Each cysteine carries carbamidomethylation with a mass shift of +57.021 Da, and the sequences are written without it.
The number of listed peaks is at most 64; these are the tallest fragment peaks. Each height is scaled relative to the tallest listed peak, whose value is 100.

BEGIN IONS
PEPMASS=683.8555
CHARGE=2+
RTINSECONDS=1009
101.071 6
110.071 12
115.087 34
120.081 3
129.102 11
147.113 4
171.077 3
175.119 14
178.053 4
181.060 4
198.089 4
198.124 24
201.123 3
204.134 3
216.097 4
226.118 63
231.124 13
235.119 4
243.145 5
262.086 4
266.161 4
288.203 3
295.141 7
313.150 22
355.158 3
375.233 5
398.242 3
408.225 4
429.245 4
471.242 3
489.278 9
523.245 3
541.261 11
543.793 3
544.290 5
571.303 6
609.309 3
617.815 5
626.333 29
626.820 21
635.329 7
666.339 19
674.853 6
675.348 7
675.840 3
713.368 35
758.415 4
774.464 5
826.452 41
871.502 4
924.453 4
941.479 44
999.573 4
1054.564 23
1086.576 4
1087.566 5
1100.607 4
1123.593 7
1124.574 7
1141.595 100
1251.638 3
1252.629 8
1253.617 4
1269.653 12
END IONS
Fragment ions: y1 (175.119), y2 (288.203), y3 (375.233), y4 (489.278), y5 (626.333), y6 (713.368), y7 (826.452), y8 (941.479), y8^2 (471.242), y9 (1054.564), y10 (1141.595), y10^2 (571.303), y11 (1269.653), y11^2 (635.329), b2 (226.118), b3 (313.150), b5 (541.261), y5-17 (609.309), y8-17 (924.453), y10-18 (1123.593), y10-17 (1124.574), y11-18 (1251.638), y11-17 (1252.629), y11-17^2 (626.820), b3-18 (295.141), b4-18 (408.225), b5-18 (523.245), a2 (198.124), p-18^2 (674.853), p-17^2 (675.348), internal-QS-18 (198.089), internal-SL (201.123), internal-QS (216.097), immonium Q (101.071), immonium H (110.071)
Rank 1: PQSLDLSHNSLR
Assignment confidence: secure, 99%
Modified residues: none
Elemental formula: C57H95N19O20
Monoisotopic mass: 1365.7001 Da
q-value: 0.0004
Measured neutral mass: 1365.696 Da

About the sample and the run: The enzyme used for digestion was trypsin. MS used: Orbitrap Exploris 480.